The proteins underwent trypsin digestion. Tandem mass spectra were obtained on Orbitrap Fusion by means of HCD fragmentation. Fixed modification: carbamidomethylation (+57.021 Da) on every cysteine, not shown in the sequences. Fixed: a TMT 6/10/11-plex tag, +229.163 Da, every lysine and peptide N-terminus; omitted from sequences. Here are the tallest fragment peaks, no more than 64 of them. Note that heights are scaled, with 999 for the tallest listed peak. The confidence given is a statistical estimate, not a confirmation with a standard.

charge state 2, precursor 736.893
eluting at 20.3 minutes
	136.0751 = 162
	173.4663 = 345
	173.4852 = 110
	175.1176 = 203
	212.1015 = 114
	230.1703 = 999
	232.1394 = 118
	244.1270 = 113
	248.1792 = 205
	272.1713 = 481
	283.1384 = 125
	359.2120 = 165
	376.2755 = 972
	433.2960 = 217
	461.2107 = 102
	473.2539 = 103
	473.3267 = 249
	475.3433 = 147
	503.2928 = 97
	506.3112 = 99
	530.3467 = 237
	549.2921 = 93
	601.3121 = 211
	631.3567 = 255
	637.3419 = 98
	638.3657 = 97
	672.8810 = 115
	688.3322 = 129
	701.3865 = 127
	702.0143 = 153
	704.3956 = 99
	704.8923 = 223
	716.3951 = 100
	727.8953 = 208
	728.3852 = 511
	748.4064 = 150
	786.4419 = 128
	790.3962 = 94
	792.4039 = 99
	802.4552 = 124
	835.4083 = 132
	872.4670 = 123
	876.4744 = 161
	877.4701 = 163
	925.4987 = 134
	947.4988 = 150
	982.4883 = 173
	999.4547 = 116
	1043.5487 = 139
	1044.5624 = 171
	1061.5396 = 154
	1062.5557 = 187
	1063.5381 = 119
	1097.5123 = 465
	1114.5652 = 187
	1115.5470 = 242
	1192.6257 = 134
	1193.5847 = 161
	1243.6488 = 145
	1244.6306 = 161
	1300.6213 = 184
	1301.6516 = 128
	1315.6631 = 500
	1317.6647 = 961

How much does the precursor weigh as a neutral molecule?
A neutral mass of 1471.771 Da follows from (m/z − 1.00728) × 2.

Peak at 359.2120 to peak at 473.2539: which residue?
The gap comes to 114.0419. The residue that fits is asparagine (N), residue mass 114.0429.

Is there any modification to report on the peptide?
Nope.

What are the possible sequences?
ENQSFFDK
Assignment confidence: 0.99

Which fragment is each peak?
tag ion = 230.17, y(1) = 376.28, precursor-NH3++ = 728.39, b(7) = 1097.51, b(3) = 601.31, precursor-H2O++ = 727.90, y(7) = 1114.57, b(6) = 982.49, b(1) = 359.21, b(5) = 835.41, y(5) = 872.47, b(2) = 473.25, y(3) = 638.37

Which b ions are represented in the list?
b1, b2, b3, b5, b6 and b7.